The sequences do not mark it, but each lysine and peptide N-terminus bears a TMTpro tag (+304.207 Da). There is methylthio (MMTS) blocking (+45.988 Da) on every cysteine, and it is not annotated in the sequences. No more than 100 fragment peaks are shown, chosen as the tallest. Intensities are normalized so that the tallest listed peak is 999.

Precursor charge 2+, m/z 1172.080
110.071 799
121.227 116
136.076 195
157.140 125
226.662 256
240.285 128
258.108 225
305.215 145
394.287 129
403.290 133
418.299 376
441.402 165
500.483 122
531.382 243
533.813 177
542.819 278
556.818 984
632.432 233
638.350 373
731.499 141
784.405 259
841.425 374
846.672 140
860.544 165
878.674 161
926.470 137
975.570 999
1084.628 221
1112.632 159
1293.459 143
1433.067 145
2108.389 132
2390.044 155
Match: ILTVEDHYYEGGIGEAVSS (confident, 99%)
Modifications: only the fixed ones
Monoisotopic mass: 2342.1603 Da
Intensity explained: 55%
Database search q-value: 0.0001
From protein: Transketolase (TKT, P29401)
Residues: 556-574
Organism: Homo sapiens
Precursor neutral mass: 2342.145 Da
Specificity: one end was not made by the enzyme
Residues the ladder does not order: Y8-E10, I13-G14, E15-S19
Marked peaks: imm H 110.071; imm Y 136.076; internal-GEA 258.108; tag ion 305.215; b1 418.299; b2 531.382; b3 632.432; b4 731.499; b10^2 784.405; b12^2 841.425; b5 860.544; b14^2 926.470; b6 975.570; a7 1084.628; b7 1112.632

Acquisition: The sample originates from Homo sapiens. The sample: strain: LNCaP; material: nuclear lysate. Digestion of the proteins employed trypsin. Spectra were acquired by HCD fragmentation; the instrument was Orbitrap Exploris 480.